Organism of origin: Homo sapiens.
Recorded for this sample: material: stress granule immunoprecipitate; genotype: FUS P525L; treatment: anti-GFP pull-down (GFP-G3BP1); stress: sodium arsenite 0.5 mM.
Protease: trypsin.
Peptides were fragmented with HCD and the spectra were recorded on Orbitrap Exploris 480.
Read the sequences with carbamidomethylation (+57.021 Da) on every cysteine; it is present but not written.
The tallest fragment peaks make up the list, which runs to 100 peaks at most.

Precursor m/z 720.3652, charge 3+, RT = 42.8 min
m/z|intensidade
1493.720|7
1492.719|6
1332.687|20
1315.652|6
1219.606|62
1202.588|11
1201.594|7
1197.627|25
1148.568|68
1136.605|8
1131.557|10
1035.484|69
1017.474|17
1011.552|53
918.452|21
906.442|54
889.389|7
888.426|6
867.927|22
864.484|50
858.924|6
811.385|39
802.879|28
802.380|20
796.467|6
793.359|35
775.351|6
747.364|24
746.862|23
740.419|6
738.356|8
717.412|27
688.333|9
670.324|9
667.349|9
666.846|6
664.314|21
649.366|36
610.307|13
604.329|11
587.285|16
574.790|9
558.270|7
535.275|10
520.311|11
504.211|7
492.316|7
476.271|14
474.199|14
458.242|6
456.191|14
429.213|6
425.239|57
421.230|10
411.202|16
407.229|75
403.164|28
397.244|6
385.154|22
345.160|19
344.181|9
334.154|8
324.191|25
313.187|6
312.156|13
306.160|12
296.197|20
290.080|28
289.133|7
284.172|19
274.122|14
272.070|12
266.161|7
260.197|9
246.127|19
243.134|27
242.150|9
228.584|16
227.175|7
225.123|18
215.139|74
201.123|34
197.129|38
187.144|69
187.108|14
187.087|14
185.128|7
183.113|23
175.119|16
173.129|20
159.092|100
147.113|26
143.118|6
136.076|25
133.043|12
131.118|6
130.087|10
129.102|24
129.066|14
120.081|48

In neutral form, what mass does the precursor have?
It is 2158.074 Da, since (m/z − 1.00728) × 3 gives that value.

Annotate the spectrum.
129.102 y1-H2O, 130.087 y1-NH3, 133.043 immonium C(cam), 147.113 y1, 173.129 int(VT-CO), 183.113 int(VT-H2O), 185.128 int(LA), 187.144 int(TL-CO), 197.129 a2, 201.123 int(VT), 215.139 int(TL), 225.123 b2, 243.134 int(LE), 246.127 int(CL-CO), 266.161 y2-H2O, 272.070 int(EC-H2O), 274.122 int(CL), 284.172 y2, 290.080 int(EC), 296.197 a3, 324.191 b3, 344.181 int(TLE), 345.160 int(CLA), 385.154 int(LEC-H2O), 397.244 a4, 403.164 int(LEC), 407.229 b4-H2O, 421.230 y3, 425.239 b4, 458.242 int(CLAL), 474.199 int(ECLA), 504.211 int(TLEC), 520.311 b5-H2O, 535.275 y4, 574.790 y9++, 610.307 y10++, 664.314 y5, 666.846 y11++, 667.349 y11++ M+1, 738.356 y12-NH3++, 746.862 y12++, 747.364 y12++ M+1, 775.351 y6-H2O, 793.359 y6, 802.380 y13-H2O++, 802.879 y13-NH3++, 811.385 y13++, 858.924 y14-H2O++, 867.927 y14++, 888.426 y7-H2O, 906.442 y7, 918.452 y15++, 1017.474 y8-H2O, 1035.484 y8, 1148.568 y9, 1201.594 y10-H2O, 1202.588 y10-NH3, 1219.606 y10, 1315.652 y11-NH3, 1332.687 y11, 1492.719 y12, 1493.720 y12 M+1

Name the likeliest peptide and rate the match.
[Gln->pyro-Glu]-QLVTLECLALELEENHHK (very high)

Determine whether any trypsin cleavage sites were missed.
No site was missed.

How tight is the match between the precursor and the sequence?
The calculated m/z comes out at 720.3649, for an error of +0.4 ppm.

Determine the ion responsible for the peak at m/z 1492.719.
At m/z 1492.719: y12, corresponding to the last 12 residues (CLALELEENHHK), charge 1+.